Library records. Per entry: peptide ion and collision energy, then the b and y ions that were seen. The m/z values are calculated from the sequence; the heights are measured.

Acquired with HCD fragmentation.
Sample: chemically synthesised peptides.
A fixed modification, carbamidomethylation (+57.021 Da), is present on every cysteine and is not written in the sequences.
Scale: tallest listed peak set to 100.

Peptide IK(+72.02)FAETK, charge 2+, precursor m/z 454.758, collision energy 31
147.113 19 y1
248.160 54 y2
314.207 38 b2
331.181 3 b5++
377.203 11 y3
398.216 10 y6++
448.240 21 y4
461.276 8 b3
532.313 5 b4
595.309 100 y5
661.356 6 b5
762.403 1 b6
795.425 60 y6

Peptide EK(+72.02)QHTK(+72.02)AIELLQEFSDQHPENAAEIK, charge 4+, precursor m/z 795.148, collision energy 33
147.113 33 y1
260.197 44 y2
330.166 15 b2
389.239 8 y3
436.230 4 y8++
448.727 12 b6++
460.277 7 y4
484.246 42 b7++
504.759 6 y9++
540.788 27 b8++
568.788 6 y10++
595.283 7 b4
605.309 47 b9++
626.302 7 y11++
645.357 9 y6
661.851 9 b10++
669.818 19 y12++
696.331 10 b5
743.352 40 y13++
774.399 3 y7
807.873 42 y14++
871.452 100 y8
871.903 27 y15++
896.447 18 b6
928.445 29 y16++
967.484 58 b7
984.987 8 y17++
1008.511 24 y9
1049.508 10 y18++
1080.568 28 b8
1136.569 8 y10
1209.611 59 b9
1251.596 4 y11
1322.695 25 b10
1338.628 9 y12
1435.779 6 b11
1485.697 5 y13
1614.740 6 y14

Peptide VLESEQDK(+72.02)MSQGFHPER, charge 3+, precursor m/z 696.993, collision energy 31
175.119 65 y1
213.160 100 b2
401.214 77 y3
429.234 9 b4
479.230 1 y8++
501.243 10 b8++
538.273 18 y4
544.751 6 y9++
558.277 14 b5
644.809 17 y10++
685.342 6 y5
702.322 28 y11++
702.819 19 b12++
742.363 10 y6
766.352 10 y12++
801.362 3 b7
870.422 14 y7
874.389 44 y14++
938.910 55 y15++
957.454 23 y8
995.452 5 y16++
1001.479 5 b8
1088.494 19 y9
1288.610 8 y10
1347.610 4 b11

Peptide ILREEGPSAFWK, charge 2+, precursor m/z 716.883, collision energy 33
147.113 38 y1
227.175 7 b2
333.192 46 y2
477.256 4 b9++
480.261 12 y3
641.362 18 b5
643.830 7 b11++
660.341 6 y11++
698.383 10 b6
792.404 6 y7
882.468 10 b8
953.505 56 b9
1100.573 100 b10
1286.653 25 b11

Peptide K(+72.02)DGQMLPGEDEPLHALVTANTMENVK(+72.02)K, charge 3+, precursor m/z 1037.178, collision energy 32
147.113 3 y1
187.090 1 b3++
316.150 20 b2
347.229 17 y2
373.172 15 b3
446.297 3 y3
450.218 1 b8++
501.230 16 b4
560.340 5 y4
632.271 15 b5
689.383 3 y5
745.355 23 b6
814.427 4 y14++
820.423 3 y6
845.891 1 b15++
902.433 1 b16++
919.496 4 y16++
921.471 2 y7
951.967 2 b17++
984.017 3 y17++
1028.472 1 b9
1035.514 6 y8
1038.009 18 b19++
1041.530 3 y18++
1106.052 1 y19++
1106.551 7 y9
1134.562 2 y20++
1143.499 1 b10
1183.089 100 y21++
1207.599 10 y10
1239.631 19 y22++
1272.541 3 b11
1275.596 1 b23++
1305.151 7 y23++
1306.667 12 y11
1369.180 1 y24++
1397.691 7 y25++
1419.751 5 y12
1455.205 1 y26++
1490.788 5 y13
1627.847 1 y14
1837.984 2 y16

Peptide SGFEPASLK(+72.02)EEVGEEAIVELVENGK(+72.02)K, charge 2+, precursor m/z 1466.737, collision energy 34
292.129 54 b3
347.229 25 y2
404.250 46 y3
518.293 58 y4
589.262 29 b6
647.336 91 y5
676.294 30 b7
746.404 100 y6
988.531 57 y8
1087.599 25 y9
1271.721 34 y11
1400.763 28 y12
1586.827 34 y14

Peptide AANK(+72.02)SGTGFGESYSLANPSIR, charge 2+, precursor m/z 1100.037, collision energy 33
175.119 68 y1
457.241 33 b4
472.288 100 y4
586.331 27 y5
657.368 38 y6
857.484 25 y8
1020.547 28 y9
1107.579 25 y10
1236.622 17 y11
1293.643 64 y12
1440.712 38 y13
1497.733 76 y14
1655.802 69 y16
1742.834 36 y17